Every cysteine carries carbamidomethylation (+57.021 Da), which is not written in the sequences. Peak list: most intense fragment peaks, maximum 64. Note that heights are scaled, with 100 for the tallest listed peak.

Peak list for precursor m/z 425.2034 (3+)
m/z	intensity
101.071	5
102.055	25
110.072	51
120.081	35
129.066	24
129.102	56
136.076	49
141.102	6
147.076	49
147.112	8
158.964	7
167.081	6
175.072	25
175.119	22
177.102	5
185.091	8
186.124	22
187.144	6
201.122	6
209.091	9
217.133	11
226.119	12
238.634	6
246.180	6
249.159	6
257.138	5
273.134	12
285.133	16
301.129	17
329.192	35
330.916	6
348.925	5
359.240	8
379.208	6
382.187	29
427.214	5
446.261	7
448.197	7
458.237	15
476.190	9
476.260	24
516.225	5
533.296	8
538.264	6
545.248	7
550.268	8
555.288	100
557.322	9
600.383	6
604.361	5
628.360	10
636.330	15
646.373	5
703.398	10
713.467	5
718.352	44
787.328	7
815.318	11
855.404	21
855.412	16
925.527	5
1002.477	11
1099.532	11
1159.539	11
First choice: SSPFHYPEGPR (99%)
Calculated monoisotopic mass: 1272.5887 Da | Precursor mass error: -0.3 ppm | Share of listed intensity explained: 60% | Backbone bonds with an ion: 8 of 10 | Termini: one end was not made by the enzyme
Peak assignments: 102.055: imm(E), 110.072: imm(H), 120.081: imm(F), 136.076: imm(Y), 147.076: a2, 167.081: SP-H2O internal, 175.072: b2, 175.119: y1, 185.091: SP internal, 257.138: FH-CO internal, 273.134: HY-CO internal, 285.133: FH internal, 301.129: HY internal, 329.192: y3, 382.187: PFH internal, 448.197: FHY internal, 458.237: y4, 538.264: y5-NH3, 545.248: PFHY internal, 550.268: y9(2+), 555.288: y5, 718.352: y6, 855.412: y7, 1002.477: y8, 1099.532: y9

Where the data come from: Organism(s): Verticillium dahliae JR2. Recorded for this sample: strain: JR2; material: mycelium; medium: simulated xylem medium; time: 2 days; extract: GFP pull-down eluate. Digestion protease: trypsin. Instrument: Q Exactive HF. These are deconvoluted peaks, so an ion of higher charge, the precursor included, can appear at its 1+ m/z.